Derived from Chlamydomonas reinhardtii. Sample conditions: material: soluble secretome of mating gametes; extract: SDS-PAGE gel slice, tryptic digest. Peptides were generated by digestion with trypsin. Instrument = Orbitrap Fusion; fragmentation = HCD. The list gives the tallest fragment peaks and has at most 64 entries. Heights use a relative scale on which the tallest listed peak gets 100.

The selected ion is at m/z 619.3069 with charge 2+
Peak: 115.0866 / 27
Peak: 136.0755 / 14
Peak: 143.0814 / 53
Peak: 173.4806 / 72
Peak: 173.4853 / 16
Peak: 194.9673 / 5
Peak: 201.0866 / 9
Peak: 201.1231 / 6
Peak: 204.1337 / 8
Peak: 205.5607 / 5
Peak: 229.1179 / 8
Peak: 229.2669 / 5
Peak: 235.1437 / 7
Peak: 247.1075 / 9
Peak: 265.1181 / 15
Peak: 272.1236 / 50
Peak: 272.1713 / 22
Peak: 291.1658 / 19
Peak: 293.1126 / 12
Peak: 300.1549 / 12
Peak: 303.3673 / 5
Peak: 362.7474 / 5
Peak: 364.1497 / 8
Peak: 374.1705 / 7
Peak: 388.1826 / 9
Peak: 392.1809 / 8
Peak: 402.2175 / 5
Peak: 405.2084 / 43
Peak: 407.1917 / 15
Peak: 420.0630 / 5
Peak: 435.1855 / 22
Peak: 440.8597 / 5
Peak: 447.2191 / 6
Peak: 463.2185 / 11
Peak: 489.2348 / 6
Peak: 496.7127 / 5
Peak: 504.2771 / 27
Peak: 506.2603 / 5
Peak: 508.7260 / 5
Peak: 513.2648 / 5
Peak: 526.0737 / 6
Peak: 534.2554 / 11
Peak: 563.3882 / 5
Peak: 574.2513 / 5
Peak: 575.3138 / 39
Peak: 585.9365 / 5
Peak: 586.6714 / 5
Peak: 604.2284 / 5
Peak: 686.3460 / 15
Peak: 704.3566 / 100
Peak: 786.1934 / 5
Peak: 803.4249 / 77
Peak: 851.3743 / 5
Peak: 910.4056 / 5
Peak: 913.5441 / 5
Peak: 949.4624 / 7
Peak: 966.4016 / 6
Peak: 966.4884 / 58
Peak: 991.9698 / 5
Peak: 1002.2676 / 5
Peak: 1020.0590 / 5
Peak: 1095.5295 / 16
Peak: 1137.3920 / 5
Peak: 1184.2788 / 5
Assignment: AAEYVEAVNSGK (confidence 99%)
Monoisotopic mass: 1236.5986 Da; Share of listed intensity explained: 73%; Residues whose order the peaks leave open: G11-K12
Ion assignments: 115.0866 is a2 | 136.0755 is imm. Y | 143.0814 is b2 | 201.0866 is int. AE | 201.1231 is int. VE-CO | 204.1337 is y2 | 229.1179 is int. VE | 265.1181 is int. EY-CO | 272.1236 is b3 | 291.1658 is y3 | 293.1126 is int. EY | 300.1549 is int. VEA | 364.1497 is int. AEY | 374.1705 is int. EYV-H2O | 388.1826 is y4-NH3 | 392.1809 is int. EYV | 402.2175 is y8++ | 405.2084 is y4 | 407.1917 is a4 | 435.1855 is b4 | 463.2185 is int. AEYV | 504.2771 is y5 | 506.2603 is a5 | 534.2554 is b5 | 575.3138 is y6 | 686.3460 is y7-H2O | 704.3566 is y7 | 803.4249 is y8 | 949.4624 is y9-NH3 | 966.4884 is y9 | 1095.5295 is y10